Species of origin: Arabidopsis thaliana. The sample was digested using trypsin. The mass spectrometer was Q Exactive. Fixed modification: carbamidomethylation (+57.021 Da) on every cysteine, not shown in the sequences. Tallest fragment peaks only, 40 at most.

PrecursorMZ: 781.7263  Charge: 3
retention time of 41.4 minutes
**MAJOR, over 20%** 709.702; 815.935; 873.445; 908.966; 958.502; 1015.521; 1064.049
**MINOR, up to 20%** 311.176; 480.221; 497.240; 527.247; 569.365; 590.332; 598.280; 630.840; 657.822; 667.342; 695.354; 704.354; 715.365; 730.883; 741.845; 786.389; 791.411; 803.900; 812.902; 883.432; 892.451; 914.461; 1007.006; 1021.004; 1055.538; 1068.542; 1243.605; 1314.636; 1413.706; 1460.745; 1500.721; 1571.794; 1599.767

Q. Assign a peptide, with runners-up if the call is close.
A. TDPNVADAVAELREASNSWVAK 99%

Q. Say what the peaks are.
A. 497.240 -> internal-PNVAD; 527.247 -> b5; 590.332 -> y5; 598.280 -> b6; 630.840 -> y11++; 695.354 -> y12++; 709.702 -> y20+++; 730.883 -> y13++; 791.411 -> y7; 815.935 -> y15++; 873.445 -> y16++; 908.966 -> y17++; 958.502 -> y18++; 1007.006 -> y19-NH3++; 1015.521 -> y19++; 1055.538 -> y20-NH3++; 1064.049 -> y20++; 1460.745 -> y13